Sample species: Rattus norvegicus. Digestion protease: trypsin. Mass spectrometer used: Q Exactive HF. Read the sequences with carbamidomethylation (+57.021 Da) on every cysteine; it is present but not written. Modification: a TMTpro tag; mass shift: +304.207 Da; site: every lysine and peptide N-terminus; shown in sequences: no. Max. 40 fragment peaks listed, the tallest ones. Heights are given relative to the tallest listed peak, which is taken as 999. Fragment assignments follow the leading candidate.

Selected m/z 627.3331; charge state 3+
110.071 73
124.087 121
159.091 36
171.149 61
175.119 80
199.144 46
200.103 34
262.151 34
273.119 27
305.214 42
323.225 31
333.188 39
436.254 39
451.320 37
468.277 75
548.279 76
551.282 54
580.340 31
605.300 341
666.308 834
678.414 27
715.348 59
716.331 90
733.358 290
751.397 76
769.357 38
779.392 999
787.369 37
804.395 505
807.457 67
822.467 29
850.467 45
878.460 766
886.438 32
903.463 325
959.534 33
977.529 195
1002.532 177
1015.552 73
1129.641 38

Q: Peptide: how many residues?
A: The peptide is 15 residues long.

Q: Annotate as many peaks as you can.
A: y1 (175.12); y2 (262.15); y3 (333.19); y5 (548.28); y6 (605.30); y7 (733.36); y8 (804.40); y9 (903.46); y10 (1002.53); b1 (436.25); b2 (551.28); b3 (666.31); b4 (779.39); b5 (878.46); b6 (977.53); y7-H2O (715.35); y7-NH3 (716.33); y8-NH3 (787.37); y9-NH3 (886.44); a4 (751.40); a5 (850.47); int VV-CO (171.15); int VV (199.14); int AQ (200.10); int QGS (273.12); tag ion (305.21)

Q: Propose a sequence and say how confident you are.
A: MDDIVVVAQGSQASR - 0.99